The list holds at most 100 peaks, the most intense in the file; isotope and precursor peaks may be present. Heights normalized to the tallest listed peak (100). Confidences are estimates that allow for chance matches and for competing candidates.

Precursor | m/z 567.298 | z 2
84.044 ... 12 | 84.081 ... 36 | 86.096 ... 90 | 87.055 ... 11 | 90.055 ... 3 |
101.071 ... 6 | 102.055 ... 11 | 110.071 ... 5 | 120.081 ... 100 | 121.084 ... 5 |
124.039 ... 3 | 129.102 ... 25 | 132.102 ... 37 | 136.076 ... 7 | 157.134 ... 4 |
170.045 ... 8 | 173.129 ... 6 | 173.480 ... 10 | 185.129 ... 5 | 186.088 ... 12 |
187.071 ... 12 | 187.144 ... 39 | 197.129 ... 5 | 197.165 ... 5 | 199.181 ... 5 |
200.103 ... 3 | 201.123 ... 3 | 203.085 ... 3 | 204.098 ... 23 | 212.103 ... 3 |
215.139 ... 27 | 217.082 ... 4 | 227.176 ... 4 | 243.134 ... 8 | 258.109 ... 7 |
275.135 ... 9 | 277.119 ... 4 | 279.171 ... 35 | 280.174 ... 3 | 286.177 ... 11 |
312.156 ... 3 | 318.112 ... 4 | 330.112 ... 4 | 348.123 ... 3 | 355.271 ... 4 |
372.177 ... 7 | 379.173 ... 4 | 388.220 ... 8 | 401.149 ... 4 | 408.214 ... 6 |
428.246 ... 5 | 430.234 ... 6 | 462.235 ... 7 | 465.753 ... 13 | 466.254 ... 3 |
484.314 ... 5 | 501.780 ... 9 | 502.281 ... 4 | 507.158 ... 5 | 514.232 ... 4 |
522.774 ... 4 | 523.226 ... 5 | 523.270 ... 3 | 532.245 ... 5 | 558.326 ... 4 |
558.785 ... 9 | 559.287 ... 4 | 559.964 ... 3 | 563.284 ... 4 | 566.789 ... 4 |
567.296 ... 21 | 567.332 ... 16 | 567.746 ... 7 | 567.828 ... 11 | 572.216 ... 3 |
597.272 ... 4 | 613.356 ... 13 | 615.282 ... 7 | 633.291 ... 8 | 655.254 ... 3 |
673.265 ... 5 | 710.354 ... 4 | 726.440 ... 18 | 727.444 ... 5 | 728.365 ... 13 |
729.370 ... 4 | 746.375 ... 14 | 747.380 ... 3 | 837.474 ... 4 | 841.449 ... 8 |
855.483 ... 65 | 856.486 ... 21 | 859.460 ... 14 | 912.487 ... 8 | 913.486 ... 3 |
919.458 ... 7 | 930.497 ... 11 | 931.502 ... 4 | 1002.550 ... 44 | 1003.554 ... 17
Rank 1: TLAMDTILANA
Certainty: 0.99
Alternative assignments: none
Modified residues: none | Bond coverage: 8 of 10 | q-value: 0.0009 | Precursor neutral mass: 1132.581 Da | Order not shown by the fragments: T1-L2, M4-D5
Annotation: 86.096 = imm(L/I) | 187.144 = a2 | 215.139 = b2 | 204.098 = y2 | 567.296 = prec²⁺ | 746.375 = b7 | 859.460 = b8 | 728.365 = b7-H2O | 186.088 = y2-H2O | 187.071 = y2-NH3 | 87.055 = imm(N) | 286.177 = b3 | 930.497 = b9 | 275.135 = y3 | 558.785 = prec-NH3²⁺ | 841.449 = b8-H2O | 633.291 = b6 | 912.487 = b9-H2O | 388.220 = y4 | 615.282 = b6-H2O | 258.109 = y3-NH3 | 919.458 = y9 | 532.245 = b5 | 197.129 = b2-H2O | 330.112 = MDT-H2O internal | 559.287 = prec-NH3²⁺+i | 729.370 = b7-H2O+i | 514.232 = b5-H2O | 318.112 = AMD internal | 931.502 = b9+i | 90.055 = y1 | 747.380 = b7+i | 913.486 = b9-H2O+i | 348.123 = MDT internal
Probably co-isolated: KLLEEIEFL, 2+, precursor 567.33. Ions: 132.102 = y1 | 279.171 = y2 | 355.271 = b3 | 408.214 = y3 | 484.314 = b4 | 613.356 = b5 | 726.440 = b6 | 855.483 = b7 | 1002.550 = b8

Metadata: Sample organism: Homo sapiens. Conditions of this sample: run type: fraction series; strain: SK-N-MC expressing HLA-A*02:01; material: cells; health: Ewing sarcoma; treatment: interferon gamma; dose: 100 IU/mL; time: 24 h; extract: HLA class I peptides (bb7.2 immunoprecipitation); fraction: 8. Data were acquired on peptides that had not been treated with a protease. Which instrument and fragmentation? Orbitrap Fusion and HCD.